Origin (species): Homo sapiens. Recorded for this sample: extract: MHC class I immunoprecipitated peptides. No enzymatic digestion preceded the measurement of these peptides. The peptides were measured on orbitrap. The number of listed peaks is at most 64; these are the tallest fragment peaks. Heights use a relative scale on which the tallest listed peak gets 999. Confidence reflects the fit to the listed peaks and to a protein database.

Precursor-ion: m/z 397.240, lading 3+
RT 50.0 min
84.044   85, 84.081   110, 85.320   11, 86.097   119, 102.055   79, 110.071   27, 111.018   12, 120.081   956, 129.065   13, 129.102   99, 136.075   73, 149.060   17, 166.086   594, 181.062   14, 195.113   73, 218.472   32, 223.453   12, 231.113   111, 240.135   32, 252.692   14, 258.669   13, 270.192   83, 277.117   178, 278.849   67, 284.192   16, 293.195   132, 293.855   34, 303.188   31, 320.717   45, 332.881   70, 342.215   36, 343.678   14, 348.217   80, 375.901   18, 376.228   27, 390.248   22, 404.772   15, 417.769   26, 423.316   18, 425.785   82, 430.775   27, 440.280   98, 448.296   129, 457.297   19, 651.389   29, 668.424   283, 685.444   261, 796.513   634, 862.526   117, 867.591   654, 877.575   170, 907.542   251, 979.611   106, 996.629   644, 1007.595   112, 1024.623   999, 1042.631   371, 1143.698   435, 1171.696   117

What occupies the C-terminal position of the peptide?
Phenylalanine, i.e. F.

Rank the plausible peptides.
RLLREKVEF [high, 98%]

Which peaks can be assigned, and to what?
84.044: immonium E-18 | 84.081: immonium K-17 | 86.097: immonium L/I | 102.055: immonium E | 120.081: immonium F | 166.086: y1 | 270.192: b2 | 277.117: y2-18 | 390.248: b6-17^2+ | 448.296: b7^2+ | 651.389: b5-17 | 668.424: b5 | 796.513: b6 | 877.575: b7-18 | 996.629: a8 | 1007.595: b8-17 | 1024.623: b8

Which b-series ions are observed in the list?
b2, b5, b6, b7 and b8.

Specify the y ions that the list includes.
y1.

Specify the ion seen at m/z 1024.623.
Identity of m/z 1024.623: b8 - the first 8 residues (RLLREKVE), charge 1+.